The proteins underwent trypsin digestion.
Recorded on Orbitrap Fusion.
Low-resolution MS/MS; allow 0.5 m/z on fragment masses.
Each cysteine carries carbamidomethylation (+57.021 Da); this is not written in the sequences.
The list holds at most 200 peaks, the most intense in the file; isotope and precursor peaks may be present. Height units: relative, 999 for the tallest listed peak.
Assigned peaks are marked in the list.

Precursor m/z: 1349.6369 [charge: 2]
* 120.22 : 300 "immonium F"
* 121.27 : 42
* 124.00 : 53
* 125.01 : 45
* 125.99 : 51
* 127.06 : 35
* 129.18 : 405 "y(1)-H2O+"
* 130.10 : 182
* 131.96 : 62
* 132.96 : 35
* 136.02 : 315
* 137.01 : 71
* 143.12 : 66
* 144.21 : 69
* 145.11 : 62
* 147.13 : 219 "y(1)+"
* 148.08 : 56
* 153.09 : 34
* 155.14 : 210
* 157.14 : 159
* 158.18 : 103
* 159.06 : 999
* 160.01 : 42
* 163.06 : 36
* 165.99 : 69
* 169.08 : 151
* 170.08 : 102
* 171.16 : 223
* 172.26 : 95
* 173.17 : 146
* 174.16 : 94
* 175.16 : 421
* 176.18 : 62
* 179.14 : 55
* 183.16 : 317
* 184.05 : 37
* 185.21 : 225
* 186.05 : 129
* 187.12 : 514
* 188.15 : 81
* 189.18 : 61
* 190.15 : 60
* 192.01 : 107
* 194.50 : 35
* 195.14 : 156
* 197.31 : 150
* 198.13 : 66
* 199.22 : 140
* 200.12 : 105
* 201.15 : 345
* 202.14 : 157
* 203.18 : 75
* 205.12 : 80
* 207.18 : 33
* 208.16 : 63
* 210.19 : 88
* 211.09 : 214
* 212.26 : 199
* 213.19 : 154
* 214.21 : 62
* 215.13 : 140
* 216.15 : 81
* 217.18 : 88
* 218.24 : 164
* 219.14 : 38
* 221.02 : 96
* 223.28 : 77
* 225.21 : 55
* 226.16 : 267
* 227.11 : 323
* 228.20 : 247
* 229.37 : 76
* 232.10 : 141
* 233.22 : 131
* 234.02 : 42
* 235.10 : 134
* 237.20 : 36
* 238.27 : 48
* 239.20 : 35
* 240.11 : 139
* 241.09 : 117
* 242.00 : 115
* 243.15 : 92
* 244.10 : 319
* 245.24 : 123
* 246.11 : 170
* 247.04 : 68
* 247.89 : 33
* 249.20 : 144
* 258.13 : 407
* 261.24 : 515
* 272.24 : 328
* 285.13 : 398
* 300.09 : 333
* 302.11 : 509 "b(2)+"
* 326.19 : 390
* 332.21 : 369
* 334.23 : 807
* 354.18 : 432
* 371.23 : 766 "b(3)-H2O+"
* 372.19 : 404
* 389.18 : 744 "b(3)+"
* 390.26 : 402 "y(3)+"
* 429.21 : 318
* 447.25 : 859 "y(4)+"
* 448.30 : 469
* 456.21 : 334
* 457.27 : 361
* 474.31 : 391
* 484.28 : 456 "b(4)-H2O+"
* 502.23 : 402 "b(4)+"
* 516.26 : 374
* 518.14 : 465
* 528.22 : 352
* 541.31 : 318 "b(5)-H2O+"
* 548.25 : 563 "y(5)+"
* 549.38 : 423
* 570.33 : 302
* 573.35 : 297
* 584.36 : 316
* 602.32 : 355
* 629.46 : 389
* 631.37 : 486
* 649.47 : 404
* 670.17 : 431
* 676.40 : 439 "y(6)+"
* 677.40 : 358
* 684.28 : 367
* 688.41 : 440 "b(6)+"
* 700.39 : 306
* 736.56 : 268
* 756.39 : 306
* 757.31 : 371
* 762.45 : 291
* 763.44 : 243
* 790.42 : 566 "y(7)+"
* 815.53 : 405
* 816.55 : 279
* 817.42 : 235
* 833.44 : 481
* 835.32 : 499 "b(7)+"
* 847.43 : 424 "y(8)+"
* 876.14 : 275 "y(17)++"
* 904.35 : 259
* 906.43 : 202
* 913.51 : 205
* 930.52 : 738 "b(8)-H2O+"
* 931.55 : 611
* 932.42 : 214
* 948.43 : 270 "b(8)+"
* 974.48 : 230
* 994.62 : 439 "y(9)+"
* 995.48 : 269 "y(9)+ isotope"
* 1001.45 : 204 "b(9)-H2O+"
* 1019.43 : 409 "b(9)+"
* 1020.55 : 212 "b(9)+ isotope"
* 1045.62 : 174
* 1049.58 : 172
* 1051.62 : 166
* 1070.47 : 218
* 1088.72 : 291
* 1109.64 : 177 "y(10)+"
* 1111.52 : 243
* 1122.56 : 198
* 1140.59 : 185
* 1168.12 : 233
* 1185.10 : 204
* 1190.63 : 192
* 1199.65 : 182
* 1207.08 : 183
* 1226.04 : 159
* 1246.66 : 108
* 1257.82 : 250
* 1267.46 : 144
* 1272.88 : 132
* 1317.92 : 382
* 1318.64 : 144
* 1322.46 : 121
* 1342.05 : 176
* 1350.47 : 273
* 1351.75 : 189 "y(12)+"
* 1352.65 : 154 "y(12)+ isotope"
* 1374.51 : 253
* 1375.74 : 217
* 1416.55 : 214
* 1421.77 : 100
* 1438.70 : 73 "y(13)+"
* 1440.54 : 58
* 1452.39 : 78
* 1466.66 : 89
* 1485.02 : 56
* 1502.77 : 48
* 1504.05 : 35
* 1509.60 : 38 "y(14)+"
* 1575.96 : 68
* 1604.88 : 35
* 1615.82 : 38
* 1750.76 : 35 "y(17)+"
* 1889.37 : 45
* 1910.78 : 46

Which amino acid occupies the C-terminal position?
Residue: lysine (K).

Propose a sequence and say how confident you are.
1. WDSLGEFLALGASLEDM(ox)GNKTGNEK, 0.98

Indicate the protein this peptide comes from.
Isocitrate dehydrogenase [NADP] (MSMEG_1654, A0QSZ3), residues 604 to 628.

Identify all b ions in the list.
b2, b3, b4, b6, b7, b8 and b9.